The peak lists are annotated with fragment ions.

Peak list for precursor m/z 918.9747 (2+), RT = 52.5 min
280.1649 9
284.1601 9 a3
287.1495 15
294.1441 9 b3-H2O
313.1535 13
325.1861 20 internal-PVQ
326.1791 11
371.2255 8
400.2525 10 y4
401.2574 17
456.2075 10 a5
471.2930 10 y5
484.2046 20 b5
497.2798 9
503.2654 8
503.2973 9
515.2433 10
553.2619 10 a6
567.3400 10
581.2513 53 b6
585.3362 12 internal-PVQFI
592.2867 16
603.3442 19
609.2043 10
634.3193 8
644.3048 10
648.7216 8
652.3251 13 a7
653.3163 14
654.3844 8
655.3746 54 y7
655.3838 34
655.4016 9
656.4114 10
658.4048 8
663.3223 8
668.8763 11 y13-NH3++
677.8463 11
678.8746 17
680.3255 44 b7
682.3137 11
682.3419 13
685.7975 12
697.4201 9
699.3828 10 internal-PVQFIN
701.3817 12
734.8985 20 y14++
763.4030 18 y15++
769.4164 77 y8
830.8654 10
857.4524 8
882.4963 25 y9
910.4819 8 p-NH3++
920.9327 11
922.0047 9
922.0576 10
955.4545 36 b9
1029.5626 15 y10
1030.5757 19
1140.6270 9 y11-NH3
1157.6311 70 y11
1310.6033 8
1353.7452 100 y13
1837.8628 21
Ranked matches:
1) [-17.0265]-QSLGDPVQFINPSAVGPK [99%]
PTMs: cyclisation to pyroglutamate on the N-terminus
Monoisotopic mass: 1835.9418 Da
Matched intensity: 59%
Protein: Protein-export membrane protein SecF (secF, A0A0H3C9F6)
Location: 122-139
Protein's organism: Caulobacter vibrioides
Residues the ladder does not order: Q1-L3, P12-S13, V15-K18

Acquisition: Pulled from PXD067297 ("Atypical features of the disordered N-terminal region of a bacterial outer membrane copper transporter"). The sample was prepared from Caulobacter vibrioides NA1000. Sample conditions: strain: NA1000; medium: PYE. Proteolysis: trypsin. The spectra were recorded on timsTOF Pro.